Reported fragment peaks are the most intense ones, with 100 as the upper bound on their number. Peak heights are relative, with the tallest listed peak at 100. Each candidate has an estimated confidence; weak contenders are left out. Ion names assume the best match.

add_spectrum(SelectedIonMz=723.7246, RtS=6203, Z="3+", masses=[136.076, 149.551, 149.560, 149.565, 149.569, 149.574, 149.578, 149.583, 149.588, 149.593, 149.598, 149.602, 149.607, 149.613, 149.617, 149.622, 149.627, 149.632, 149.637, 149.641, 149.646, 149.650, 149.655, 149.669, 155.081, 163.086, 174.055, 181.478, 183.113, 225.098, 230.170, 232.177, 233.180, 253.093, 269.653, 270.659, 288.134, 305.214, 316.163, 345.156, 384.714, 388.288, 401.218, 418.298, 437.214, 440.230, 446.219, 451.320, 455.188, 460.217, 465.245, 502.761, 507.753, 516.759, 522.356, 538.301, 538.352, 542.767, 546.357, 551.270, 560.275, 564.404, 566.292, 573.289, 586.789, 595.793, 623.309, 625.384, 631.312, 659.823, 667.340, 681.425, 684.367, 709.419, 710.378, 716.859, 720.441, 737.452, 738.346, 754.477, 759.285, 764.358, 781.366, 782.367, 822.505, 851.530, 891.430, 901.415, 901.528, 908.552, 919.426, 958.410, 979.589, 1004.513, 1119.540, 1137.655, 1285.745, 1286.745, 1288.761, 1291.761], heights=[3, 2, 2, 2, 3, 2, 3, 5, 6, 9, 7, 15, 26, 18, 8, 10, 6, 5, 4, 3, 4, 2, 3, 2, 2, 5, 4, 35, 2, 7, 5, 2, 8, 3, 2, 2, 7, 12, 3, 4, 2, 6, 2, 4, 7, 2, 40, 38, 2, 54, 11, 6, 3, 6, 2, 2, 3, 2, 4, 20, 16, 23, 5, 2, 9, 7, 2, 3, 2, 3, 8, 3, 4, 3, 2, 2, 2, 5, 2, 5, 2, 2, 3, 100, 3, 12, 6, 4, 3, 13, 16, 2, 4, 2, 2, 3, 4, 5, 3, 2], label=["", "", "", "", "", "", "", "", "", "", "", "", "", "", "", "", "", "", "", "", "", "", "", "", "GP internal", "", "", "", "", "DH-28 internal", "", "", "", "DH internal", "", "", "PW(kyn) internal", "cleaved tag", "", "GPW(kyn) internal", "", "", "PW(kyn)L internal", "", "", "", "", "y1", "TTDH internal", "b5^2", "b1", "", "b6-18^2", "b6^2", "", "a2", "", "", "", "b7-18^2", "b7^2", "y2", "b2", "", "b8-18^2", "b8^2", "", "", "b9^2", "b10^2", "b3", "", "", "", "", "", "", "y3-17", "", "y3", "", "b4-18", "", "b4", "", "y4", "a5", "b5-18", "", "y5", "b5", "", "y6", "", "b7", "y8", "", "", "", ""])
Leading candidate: (tmtpro)-C(cam)TTDHISAAGPW(kyn)LK(tmtpro)
Probability correct: 90%
PTMs: a TMTpro tag on the N-terminus, carbamidomethylation on C1, oxidation to kynurenine on W12 and a TMTpro tag on K14 | Elemental formula: C83[13C]14H155N21[15N]4O28S | Monoisotopic mass: 2168.1545 Da | Precursor error: -1.2 ppm | Backbone bonds with an ion: 13 of 13 | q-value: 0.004 | Neutral mass: 2168.152 Da | Order not fixed by the main ion series: none

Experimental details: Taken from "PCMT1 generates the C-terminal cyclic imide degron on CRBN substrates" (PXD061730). Species listed for the study: Homo sapiens and Mus musculus. Recorded for this sample: run type: fraction series; material: hippocampus; tmt channels: wild type and Crbn knockout mice (4 each); fraction: 7. The proteins had been digested by trypsin. MS2 spectra: HCD, acquired on Orbitrap Eclipse.